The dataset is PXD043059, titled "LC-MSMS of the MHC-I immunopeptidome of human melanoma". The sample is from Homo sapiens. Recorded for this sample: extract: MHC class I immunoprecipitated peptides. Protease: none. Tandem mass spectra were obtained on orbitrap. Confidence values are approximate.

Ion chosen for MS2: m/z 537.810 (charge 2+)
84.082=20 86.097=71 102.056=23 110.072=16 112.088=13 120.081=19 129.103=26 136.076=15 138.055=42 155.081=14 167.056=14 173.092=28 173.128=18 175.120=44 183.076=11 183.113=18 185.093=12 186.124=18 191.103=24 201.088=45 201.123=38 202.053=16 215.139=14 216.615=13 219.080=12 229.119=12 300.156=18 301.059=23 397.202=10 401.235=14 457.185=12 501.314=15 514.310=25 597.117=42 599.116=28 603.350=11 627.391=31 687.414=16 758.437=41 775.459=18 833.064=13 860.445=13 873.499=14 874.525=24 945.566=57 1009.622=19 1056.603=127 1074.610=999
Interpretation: EAVMILRSR
ID confidence: 99%
Chemical formula: C45H83N15O13S
Monoisotopic mass: 1073.6015 Da
Intensity explained: 67%
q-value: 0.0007
Observed mass: 1073.605 Da
Peak annotations: 86.097 is Imm-L/I; 102.056 is a1; 112.088 is Imm-R-17; 173.092 is a2; 175.120 is y1; 183.076 is b2-18; 201.088 is b2; 300.156 is b3; 514.310 is y4-17; 627.391 is y5-17; 758.437 is y6-17; 775.459 is y6; 874.525 is y7; 945.566 is y8; 1074.610 is precursor